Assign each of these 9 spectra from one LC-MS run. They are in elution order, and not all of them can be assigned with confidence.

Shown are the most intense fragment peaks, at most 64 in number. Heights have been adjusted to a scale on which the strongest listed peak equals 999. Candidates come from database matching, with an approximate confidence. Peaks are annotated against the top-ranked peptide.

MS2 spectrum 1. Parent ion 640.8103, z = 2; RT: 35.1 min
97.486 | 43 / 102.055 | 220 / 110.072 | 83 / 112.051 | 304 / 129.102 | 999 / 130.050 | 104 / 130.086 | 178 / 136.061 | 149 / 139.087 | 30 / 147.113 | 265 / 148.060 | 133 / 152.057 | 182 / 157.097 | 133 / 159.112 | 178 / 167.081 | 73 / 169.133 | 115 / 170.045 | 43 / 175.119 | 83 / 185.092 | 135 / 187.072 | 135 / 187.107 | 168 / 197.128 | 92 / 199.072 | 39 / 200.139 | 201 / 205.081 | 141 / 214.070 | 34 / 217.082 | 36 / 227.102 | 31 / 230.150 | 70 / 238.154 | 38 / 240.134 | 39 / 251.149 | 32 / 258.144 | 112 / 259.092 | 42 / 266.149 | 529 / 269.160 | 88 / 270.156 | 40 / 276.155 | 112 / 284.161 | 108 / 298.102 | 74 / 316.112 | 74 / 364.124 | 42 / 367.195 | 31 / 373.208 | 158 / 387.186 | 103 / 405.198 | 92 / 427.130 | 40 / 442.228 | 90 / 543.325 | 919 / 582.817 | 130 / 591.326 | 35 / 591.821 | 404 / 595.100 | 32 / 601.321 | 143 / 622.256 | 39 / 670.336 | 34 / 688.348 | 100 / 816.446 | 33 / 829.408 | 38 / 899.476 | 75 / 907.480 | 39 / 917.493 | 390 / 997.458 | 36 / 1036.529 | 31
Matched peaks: y1 = 147.113 | y2 = 276.155 | y3 = 405.198 | y5 = 601.321 | y6 = 688.348 | y7 = 816.446 | y8 = 917.493 | b3 = 364.124 | y1-H2O = 129.102 | y1-NH3 = 130.086 | y2-H2O = 258.144 | y3-H2O = 387.186 | y6-H2O = 670.336 | y8-H2O = 899.476 | b2-H3PO4 = 167.081 | b3-H3PO4 = 266.149 | b4-H3PO4 = 367.195 | b9-H3PO4 = 907.480 | b10-H3PO4 = 1036.529 | precursor-H3PO4++ = 591.821 | internal-SPV = 284.161 | E immonium = 102.055
Candidate: S[Phospho]PVTKSPVEEK (confidence 0.95)
Mass error: -0.0 ppm

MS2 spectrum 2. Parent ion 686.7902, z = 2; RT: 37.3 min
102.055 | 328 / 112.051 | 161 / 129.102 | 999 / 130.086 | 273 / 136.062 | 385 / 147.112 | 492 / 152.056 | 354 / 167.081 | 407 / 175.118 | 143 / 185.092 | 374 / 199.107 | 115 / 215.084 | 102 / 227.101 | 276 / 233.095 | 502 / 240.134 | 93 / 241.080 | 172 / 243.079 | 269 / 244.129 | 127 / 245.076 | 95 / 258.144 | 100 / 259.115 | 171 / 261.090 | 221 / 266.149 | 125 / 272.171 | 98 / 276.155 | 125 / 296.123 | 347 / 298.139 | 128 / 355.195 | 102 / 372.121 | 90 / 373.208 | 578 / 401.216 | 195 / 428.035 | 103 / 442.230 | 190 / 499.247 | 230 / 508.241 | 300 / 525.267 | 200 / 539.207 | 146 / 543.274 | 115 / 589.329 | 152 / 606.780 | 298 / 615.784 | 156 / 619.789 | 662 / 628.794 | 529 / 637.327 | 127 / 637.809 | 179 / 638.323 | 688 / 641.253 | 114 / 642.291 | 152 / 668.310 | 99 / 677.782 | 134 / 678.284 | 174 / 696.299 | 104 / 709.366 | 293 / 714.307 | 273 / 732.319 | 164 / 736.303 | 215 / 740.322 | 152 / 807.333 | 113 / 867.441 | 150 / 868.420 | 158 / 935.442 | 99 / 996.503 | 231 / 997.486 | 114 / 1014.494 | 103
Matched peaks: y1 = 147.112 | y2 = 276.155 | y3 = 373.208 | y5 = 641.253 | y6 = 740.322 | y7 = 868.420 | b2 = 261.090 | b6 = 732.319 | y1-H2O = 129.102 | y1-NH3 = 130.086 | y2-H2O = 258.144 | y3-H2O = 355.195 | y4-H3PO4 = 442.230 | y5-H3PO4 = 543.274 | b2-H2O = 243.079 | b3-H2O = 372.121 | b6-H2O = 714.307 | a1 = 102.055 | a2 = 233.095 | precursor-H2O++ = 677.782 | precursor-H2O++ 13C = 678.284
Candidate: EMEDKVTS[Phospho]PEK (confidence 0.95)
Mass error: +2.1 ppm

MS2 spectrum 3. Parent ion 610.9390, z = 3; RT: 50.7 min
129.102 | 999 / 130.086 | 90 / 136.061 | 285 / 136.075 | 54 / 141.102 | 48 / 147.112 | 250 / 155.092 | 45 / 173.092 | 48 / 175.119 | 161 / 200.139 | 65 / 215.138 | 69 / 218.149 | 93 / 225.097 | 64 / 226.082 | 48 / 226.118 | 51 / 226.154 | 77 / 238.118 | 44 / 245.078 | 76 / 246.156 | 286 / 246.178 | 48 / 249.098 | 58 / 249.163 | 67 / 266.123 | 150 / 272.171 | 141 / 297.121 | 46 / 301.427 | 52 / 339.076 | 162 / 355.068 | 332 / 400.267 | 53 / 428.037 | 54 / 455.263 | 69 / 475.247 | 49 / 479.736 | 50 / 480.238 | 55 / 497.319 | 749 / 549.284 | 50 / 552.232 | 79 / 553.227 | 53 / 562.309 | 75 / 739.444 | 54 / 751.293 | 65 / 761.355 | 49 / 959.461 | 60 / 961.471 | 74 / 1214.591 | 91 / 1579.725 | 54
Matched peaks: y1 = 175.119 | y2 = 272.171 | y3 = 400.267 | y4 = 497.319 | y4++ = 249.163 | y6 = 739.444 | b2 = 266.123 | b5 = 553.227 | b2-NH3 = 249.098 | b7-H3PO4 = 751.293
Candidate: HQATDS[Phospho]ENEELPKPR (confidence 0.90); or HQAT[Phospho]DSENEELPKPR (confidence 0.10)
The peaks do not settle the modification site.
Mass error: +0.4 ppm

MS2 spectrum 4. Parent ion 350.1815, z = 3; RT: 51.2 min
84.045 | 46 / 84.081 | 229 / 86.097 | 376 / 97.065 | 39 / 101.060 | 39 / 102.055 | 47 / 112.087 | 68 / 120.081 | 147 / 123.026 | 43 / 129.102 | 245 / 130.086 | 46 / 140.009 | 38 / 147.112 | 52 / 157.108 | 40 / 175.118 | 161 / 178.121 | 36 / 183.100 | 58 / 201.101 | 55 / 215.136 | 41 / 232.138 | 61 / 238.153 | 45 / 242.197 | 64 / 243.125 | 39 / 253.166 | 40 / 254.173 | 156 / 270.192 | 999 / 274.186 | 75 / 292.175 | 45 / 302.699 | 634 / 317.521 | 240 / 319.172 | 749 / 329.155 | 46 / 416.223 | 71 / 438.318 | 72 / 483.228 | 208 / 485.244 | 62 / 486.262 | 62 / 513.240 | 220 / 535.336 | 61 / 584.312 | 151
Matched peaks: y1 = 175.118 | y2 = 232.138 | y3 = 319.172 | y4 = 416.223 | b2 = 270.192 | y1-H2O = 157.108 | y5-H3PO4 = 485.244 | y5-H3PO4++ = 243.125 | y6-H3PO4 = 584.312 | b2-NH3 = 253.166 | b5-H3PO4 = 535.336 | a2 = 242.197 | precursor-H3PO4+++ = 317.521 | L/I immonium = 86.097 | R-NH3 immonium = 112.087
Candidate: RLPVS[Phospho]PSGR (confidence 0.99)
Mass error: +0.0 ppm

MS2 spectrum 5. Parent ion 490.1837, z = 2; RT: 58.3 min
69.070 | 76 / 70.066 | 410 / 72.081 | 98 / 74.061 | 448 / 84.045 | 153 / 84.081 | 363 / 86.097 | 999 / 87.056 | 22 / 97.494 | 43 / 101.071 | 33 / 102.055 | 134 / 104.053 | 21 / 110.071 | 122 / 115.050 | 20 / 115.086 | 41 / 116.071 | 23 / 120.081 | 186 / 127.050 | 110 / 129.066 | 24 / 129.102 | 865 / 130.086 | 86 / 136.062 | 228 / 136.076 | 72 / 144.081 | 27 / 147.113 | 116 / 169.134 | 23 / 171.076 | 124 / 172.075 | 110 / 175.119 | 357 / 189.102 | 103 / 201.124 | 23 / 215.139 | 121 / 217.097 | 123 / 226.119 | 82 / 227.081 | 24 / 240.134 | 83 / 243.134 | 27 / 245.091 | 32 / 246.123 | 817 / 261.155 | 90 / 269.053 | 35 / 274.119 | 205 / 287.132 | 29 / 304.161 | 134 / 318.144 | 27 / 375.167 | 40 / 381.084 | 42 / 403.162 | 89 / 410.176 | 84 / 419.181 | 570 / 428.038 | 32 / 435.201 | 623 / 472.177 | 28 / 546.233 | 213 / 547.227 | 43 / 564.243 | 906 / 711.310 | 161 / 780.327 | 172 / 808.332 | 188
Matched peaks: y1 = 175.119 | y2 = 304.161 | y3 = 435.201 | y4 = 564.243 | y5 = 711.310 | b2 = 269.053 | y2-NH3 = 287.132 | y4-H2O = 546.233 | y6-H3PO4 = 780.327 | b2-H3PO4 = 171.076 | b3-H3PO4 = 318.144 | a1 = 74.061 | E-H2O immonium = 84.045 | E immonium = 102.055 | M immonium = 104.053 | F immonium = 120.081
Candidate: TS[Phospho]FEMER (confidence 0.95)
Mass error: +1.1 ppm

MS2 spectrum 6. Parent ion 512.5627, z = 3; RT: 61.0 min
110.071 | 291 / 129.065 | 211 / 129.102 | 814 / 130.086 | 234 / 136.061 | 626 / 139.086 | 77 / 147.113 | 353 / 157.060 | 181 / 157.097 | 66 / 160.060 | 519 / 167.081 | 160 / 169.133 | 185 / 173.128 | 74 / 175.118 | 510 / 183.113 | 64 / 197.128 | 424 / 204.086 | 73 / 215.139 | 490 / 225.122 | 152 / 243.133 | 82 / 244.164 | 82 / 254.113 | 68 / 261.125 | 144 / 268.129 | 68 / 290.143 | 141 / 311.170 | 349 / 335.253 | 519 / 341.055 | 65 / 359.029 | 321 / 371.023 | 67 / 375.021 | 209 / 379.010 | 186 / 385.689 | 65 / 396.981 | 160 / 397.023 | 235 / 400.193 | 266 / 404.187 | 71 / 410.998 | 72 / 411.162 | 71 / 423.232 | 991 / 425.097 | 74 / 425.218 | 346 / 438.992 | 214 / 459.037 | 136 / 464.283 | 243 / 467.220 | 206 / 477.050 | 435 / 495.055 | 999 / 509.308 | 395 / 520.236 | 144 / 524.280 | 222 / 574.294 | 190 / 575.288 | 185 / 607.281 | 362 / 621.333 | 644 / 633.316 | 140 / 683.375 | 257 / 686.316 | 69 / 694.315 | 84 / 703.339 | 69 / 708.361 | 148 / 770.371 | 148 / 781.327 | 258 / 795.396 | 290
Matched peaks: y1 = 175.118 | y4 = 524.280 | y5 = 621.333 | y5++ = 311.170 | y6 = 708.361 | y7 = 795.396
Candidate: STSQGS[Phospho]ISSPVYSR (confidence 0.25); or STS[Phospho]QGSISSPVYSR (confidence 0.25); or S[Phospho]TSQGSISSPVYSR (confidence 0.20); or ST[Phospho]SQGSISSPVYSR (confidence 0.20)
The peaks do not settle the modification site.

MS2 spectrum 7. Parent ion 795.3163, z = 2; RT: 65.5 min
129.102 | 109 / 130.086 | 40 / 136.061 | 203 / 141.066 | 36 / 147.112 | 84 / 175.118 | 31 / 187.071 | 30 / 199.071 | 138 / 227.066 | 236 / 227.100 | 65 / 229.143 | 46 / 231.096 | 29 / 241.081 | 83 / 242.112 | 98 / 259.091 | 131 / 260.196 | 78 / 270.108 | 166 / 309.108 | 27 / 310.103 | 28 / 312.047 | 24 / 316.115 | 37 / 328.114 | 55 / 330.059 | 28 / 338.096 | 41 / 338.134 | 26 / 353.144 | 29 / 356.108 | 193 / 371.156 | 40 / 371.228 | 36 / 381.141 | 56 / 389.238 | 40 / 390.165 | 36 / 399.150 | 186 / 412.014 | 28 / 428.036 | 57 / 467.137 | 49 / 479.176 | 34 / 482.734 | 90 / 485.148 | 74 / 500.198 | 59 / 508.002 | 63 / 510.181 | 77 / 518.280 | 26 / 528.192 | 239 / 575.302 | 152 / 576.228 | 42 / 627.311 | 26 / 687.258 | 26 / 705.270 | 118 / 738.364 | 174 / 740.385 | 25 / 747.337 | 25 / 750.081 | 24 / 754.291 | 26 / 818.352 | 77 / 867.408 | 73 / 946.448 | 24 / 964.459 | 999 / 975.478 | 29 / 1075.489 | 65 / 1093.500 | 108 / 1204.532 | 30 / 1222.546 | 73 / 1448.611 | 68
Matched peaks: y1 = 147.112 | y2 = 260.196 | y3 = 389.238 | y4 = 518.280 | y5 = 575.302 | y6 = 738.364 | y7 = 867.408 | y8 = 964.459 | y8++ = 482.734 | y9 = 1093.500 | y10 = 1222.546 | y1-H2O = 129.102 | y1-NH3 = 130.086 | y3-H2O = 371.228 | y8-H2O = 946.448 | y9-H2O = 1075.489 | y10-H2O = 1204.532 | b2-H3PO4 = 141.066 | b3-H3PO4 = 270.108 | b4-H3PO4 = 399.150 | b5-H3PO4 = 528.192 | b7-H3PO4 = 754.291 | internal-GE = 187.071 | internal-EP = 227.100 | internal-EE-CO = 231.096 | internal-EE-H2O = 241.081 | internal-EE = 259.091 | internal-GEE = 316.115 | internal-PEY = 390.165 | internal-EYGE = 479.176 | internal-PEYGE = 576.228 | internal-PEYGEE = 705.270
Candidate: AS[Phospho]EEEPEYGEEIK (confidence 0.99)
Mass error: -0.1 ppm

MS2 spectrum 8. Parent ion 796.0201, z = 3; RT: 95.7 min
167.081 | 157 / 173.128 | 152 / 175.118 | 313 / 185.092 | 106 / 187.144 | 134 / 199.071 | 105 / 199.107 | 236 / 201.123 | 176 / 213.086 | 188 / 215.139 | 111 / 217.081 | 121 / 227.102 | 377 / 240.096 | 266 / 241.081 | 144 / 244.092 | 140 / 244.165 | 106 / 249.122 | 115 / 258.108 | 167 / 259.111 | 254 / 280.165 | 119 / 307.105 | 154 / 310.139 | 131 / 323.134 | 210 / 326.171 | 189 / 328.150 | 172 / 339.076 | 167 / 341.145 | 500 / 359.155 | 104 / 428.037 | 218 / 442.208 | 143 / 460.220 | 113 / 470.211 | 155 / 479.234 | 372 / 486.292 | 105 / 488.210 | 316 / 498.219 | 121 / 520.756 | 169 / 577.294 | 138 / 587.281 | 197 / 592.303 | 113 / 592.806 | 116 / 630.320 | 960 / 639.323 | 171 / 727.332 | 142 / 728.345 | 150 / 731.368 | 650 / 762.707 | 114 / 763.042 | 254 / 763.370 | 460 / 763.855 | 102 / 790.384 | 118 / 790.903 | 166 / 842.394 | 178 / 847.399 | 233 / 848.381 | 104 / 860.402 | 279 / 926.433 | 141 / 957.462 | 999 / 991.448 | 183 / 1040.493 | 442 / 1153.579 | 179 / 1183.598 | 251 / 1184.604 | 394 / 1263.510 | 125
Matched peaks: y1 = 175.118 | y5 = 630.320 | y6 = 731.368 | y7 = 860.402 | y8 = 957.462 | y8++ = 479.234 | b2 = 258.108 | b3 = 359.155 | y7-H2O = 842.394 | y9-H3PO4 = 1040.493 | y9-H3PO4++ = 520.756 | y10-H3PO4 = 1153.579 | y10-H3PO4++ = 577.294 | b2-H2O = 240.096 | b2-NH3 = 241.081 | b3-H2O = 341.145 | b4-H2O = 488.210 | b5-H2O = 587.281 | internal-TP = 199.107 | internal-PE = 227.102 | internal-AGD = 244.092 | internal-TF = 249.122 | internal-PET-H2O = 310.139 | internal-PET = 328.150
Candidate: EQTFVSAAGDELT[Phospho]PETPTQER (confidence 0.99)
Mass error: +0.5 ppm

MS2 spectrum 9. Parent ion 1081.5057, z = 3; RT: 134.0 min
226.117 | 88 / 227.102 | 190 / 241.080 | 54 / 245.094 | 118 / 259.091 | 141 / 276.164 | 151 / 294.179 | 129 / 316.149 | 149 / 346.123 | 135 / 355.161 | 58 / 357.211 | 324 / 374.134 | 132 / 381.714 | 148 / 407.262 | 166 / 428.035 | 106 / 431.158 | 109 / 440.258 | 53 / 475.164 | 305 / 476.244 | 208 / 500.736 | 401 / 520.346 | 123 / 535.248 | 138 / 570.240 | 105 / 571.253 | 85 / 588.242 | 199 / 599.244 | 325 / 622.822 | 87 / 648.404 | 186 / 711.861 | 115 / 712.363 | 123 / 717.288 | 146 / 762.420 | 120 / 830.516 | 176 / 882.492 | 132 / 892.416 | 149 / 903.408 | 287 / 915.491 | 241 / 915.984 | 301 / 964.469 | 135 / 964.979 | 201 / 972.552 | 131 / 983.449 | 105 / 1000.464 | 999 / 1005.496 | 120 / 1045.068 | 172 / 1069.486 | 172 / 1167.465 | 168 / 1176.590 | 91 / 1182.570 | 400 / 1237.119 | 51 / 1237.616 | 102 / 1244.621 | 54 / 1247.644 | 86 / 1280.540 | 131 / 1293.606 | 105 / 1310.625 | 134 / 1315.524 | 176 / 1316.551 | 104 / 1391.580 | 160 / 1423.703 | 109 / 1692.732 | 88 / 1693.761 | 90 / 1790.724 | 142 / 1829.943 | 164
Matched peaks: y2 = 276.164 | y4 = 476.244 | y8 = 903.408 | y9 = 1000.464 | y9++ = 500.736 | y10 = 1167.465 | y11 = 1280.540 | y17++ = 964.469 | b3 = 346.123 | b4 = 475.164 | b5 = 588.242 | b6 = 717.288 | b12 = 1315.524 | y9-NH3 = 983.449 | y10-H3PO4 = 1069.486 | y10-H3PO4++ = 535.248 | y11-H3PO4 = 1182.570 | y12-H3PO4 = 1310.625 | y12-NH3 = 1391.580 | y13-H3PO4 = 1423.703 | y13-H3PO4++ = 712.363 | y17-H3PO4 = 1829.943 | y17-H3PO4++ = 915.491 | b5-H2O = 570.240 | internal-GPA = 226.117 | internal-EP = 227.102 | internal-EE-H2O = 241.080 | internal-PM[Oxidation] = 245.094 | internal-EE = 259.091 | internal-PPV = 294.179 | internal-EGPA = 355.161 | internal-EPM[Oxidation] = 374.134 | internal-PPVL = 407.262 | internal-PM[Oxidation]EG = 431.158 | internal-PPVLI = 520.346 | internal-PM[Oxidation]EGPA = 599.244 | internal-PPVLIQ = 648.404 | y17++ 13C = 964.979
Candidate: SEEEIEPM[Oxidation]EGPAPPVLIQLS[Phospho]PPNTDAETR (confidence 0.90)
Mass error: +6.6 ppm

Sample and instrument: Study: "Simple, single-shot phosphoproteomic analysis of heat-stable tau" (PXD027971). The study covers Macaca mulatta and Rattus norvegicus. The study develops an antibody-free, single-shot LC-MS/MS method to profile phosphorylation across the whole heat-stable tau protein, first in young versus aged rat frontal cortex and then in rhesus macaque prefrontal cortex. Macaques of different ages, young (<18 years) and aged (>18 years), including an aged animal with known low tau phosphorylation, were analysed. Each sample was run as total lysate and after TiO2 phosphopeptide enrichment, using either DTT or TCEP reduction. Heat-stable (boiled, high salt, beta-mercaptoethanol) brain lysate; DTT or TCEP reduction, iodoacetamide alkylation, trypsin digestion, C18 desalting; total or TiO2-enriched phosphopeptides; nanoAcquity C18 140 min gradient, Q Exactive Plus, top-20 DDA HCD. Sample conditions: material: dorsolateral prefrontal cortex; time: 28.6 years of age; age group: aged; extract: heat-stable fraction, TiO2 phosphopeptide enrichment. Enzymatic digestion was performed using trypsin.